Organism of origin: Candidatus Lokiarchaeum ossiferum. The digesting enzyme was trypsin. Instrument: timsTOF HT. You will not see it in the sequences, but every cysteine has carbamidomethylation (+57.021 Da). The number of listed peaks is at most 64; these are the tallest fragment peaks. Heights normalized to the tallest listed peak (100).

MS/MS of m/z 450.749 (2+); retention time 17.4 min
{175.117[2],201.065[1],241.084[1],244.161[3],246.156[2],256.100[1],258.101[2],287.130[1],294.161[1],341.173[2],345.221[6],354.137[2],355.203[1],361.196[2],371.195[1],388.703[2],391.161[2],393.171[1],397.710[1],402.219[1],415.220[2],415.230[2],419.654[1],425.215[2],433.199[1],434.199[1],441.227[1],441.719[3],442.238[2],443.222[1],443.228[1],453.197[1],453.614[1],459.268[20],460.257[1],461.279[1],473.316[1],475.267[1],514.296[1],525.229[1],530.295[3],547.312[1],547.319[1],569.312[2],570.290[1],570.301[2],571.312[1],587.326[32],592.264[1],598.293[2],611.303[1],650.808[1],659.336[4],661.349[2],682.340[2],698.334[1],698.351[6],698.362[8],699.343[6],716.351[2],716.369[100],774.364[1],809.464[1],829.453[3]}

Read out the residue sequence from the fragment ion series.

The uncharged mass of the precursor at m/z 450.749 (2+) is 899.483 Da.

Take water plus a proton (19.018) as the start and read the y series from the C-terminus:
y1 175.117: +156.099 = R
y2 246.156: +71.039 = A
y3 345.221: +99.065 = V
y4 459.268: +114.047 = N
y5 587.326: +128.058 = Q
y6 716.369: +129.043 = E
y7 829.453: +113.084 = L/I
Subtract the last y ion from the whole peptide (MH+): 71.04 = A

With a calculated mass of 899.482 Da, AIEQNVAR is the matched peptide. The mass differences alone cannot distinguish L from I.

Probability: 99%
Explained peaks: 716.369: y_6; 587.326: y_5; 459.268: y_4; 698.362: y_6-18; 345.221: y_3; 699.343: y_6-17; 829.453: y_7; 415.230: y_7^2; 246.156: y_2; 175.117: y_1; 570.301: y_5-17; 371.195: IEQ internal